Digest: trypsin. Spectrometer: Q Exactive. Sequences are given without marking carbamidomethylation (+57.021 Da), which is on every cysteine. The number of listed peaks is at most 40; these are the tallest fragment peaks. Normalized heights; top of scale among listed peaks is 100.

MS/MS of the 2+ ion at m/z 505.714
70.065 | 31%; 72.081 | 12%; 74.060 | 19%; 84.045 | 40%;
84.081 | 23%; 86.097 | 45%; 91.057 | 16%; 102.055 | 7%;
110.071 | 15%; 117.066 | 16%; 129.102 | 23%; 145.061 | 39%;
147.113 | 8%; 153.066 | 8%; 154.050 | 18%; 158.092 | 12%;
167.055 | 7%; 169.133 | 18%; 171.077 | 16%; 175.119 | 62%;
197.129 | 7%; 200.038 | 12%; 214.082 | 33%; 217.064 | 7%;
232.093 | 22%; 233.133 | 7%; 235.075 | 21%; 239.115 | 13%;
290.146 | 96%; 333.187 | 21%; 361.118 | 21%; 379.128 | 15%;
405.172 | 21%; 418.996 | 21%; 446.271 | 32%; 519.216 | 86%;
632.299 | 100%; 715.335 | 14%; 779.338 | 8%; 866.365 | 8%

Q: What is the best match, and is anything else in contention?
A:
* SGSM[+15.9949]LNDDR: 99%

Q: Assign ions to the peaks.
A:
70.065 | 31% ?; 72.081 | 12% ?; 74.060 | 19% ?; 84.045 | 40% ?;
84.081 | 23% ?; 86.097 | 45% Imm-L/I; 91.057 | 16% ?; 102.055 | 7% ?;
110.071 | 15% ?; 117.066 | 16% a2; 129.102 | 23% ?; 145.061 | 39% b2;
147.113 | 8% ?; 153.066 | 8% ?; 154.050 | 18% ?; 158.092 | 12% y1-NH3;
167.055 | 7% ?; 169.133 | 18% ?; 171.077 | 16% ?; 175.119 | 62% y1;
197.129 | 7% ?; 200.038 | 12% ?; 214.082 | 33% b3-H2O; 217.064 | 7% SM[+15.9949]-H2O internal;
232.093 | 22% b3; 233.133 | 7% ?; 235.075 | 21% SM[+15.9949] internal; 239.115 | 13% ?;
290.146 | 96% y2; 333.187 | 21% ?; 361.118 | 21% b4-H2O; 379.128 | 15% b4;
405.172 | 21% y3; 418.996 | 21% ?; 446.271 | 32% ?; 519.216 | 86% y4;
632.299 | 100% y5; 715.335 | 14% y6-CH4SO; 779.338 | 8% y6; 866.365 | 8% y7

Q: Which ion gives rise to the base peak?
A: Ion y5 is the peak at m/z 632.299: the last 5 residues (LNDDR), charge 1+.